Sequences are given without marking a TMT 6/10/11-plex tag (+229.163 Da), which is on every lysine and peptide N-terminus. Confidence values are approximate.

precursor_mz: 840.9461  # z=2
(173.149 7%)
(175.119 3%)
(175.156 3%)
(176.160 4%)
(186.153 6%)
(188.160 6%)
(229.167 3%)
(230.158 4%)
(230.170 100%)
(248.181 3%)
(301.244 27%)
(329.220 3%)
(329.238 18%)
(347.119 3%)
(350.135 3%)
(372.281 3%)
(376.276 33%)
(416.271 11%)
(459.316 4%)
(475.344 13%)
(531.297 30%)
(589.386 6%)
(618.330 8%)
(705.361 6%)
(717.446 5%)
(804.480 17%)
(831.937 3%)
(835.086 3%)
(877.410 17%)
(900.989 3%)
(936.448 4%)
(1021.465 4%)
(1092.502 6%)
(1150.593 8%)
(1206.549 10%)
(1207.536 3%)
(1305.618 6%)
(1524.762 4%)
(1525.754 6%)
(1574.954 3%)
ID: VSDSSGDSGANVK
Assignment confidence: 99%
Calculated mass: 1679.8732 Da
Precursor mass error: +2.7 ppm
Bond coverage: 11 of 12
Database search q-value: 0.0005
From protein: V-type proton ATPase subunit G (KIW84_061941, A0A9D4W3V5)
Position in protein: 61-73
Residues whose order the peaks leave open: G6-D7
Matched peaks:
(173.149 7%) = unassigned
(175.119 3%) = unassigned
(175.156 3%) = unassigned
(176.160 4%) = unassigned
(186.153 6%) = unassigned
(188.160 6%) = unassigned
(229.167 3%) = unassigned
(230.158 4%) = unassigned
(230.170 100%) = tag ion
(248.181 3%) = unassigned
(301.244 27%) = a1
(329.220 3%) = unassigned
(329.238 18%) = b1
(347.119 3%) = DSSG internal
(350.135 3%) = unassigned
(372.281 3%) = unassigned
(376.276 33%) = y1
(416.271 11%) = b2
(459.316 4%) = unassigned
(475.344 13%) = y2
(531.297 30%) = b3
(589.386 6%) = y3
(618.330 8%) = b4
(705.361 6%) = b5
(717.446 5%) = y5
(804.480 17%) = y6
(831.937 3%) = precursor-H2O²⁺
(835.086 3%) = unassigned
(877.410 17%) = b7
(900.989 3%) = unassigned
(936.448 4%) = unassigned
(1021.465 4%) = b9
(1092.502 6%) = b10
(1150.593 8%) = y10
(1206.549 10%) = b11
(1207.536 3%) = unassigned
(1305.618 6%) = b12
(1524.762 4%) = unassigned
(1525.754 6%) = unassigned
(1574.954 3%) = unassigned

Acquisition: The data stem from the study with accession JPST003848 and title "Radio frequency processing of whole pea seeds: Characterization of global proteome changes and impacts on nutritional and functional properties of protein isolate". organism=Lathyrus oleraceus subsp. oleraceus. Experimental condition: material: seed protein isolate. Digestion: trypsin. Instrument: Q Exactive, HCD.